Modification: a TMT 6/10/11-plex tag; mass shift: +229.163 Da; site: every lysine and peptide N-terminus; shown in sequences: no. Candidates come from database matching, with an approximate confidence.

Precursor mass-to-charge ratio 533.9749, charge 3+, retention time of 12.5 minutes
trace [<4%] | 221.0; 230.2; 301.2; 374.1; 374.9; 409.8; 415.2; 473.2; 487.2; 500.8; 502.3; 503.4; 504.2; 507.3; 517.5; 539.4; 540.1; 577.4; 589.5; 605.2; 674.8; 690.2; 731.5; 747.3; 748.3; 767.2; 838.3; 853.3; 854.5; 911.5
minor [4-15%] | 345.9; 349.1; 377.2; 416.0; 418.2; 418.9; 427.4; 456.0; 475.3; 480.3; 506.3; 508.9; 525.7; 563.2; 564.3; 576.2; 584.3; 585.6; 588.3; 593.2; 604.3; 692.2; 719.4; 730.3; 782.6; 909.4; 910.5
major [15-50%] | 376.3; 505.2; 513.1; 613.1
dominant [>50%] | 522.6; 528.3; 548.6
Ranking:
#1 SVPAPTAGNAEK (prob. 99%)
Modifications: only the fixed ones; Theoretical neutral mass: 1598.9034 Da; Bonds covered: 7 of 11; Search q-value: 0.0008; Protein match: Probable ATP-dependent RNA helicase DDX46 (DDX46, Q7L014); Location: 837-848; Observed mass: 1598.903 Da; Cleavage: one end was not made by the enzyme; Order not shown by the fragments: S1-A4, P5-T6
Peaks accounted for: 548.6 b10++ | 505.2 y2+ | 376.3 y1+ | 613.1 b11++ | 513.1 b9++ or b3+ | 456.0 b8++ | 584.3 b4+ | 418.2 b7-H2O++ | 506.3 y2+ isotope | 427.4 b7++ | 910.5 b8+ | 576.2 y3+ | 377.2 y1+ isotope | 730.3 y5-NH3+ | 508.9 y8++ | 747.3 y5+ | 911.5 b8+ isotope | 409.8 y6++ | 731.5 y5-NH3+ isotope | 690.2 y4+ | 577.4 y3+ isotope | 853.3 b7+

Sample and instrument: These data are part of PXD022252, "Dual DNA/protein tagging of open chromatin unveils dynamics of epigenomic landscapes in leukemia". The sample material stems from Homo sapiens. Recorded for this sample: material: nuclear lysate; extract: streptavidin enrichment of biotin-tagged chromatin proteins. Protein digestion was performed with trypsin. MS instrument: LTQ Orbitrap | fragmentation: CID. The fragment scans are low resolution (about ±0.5 m/z).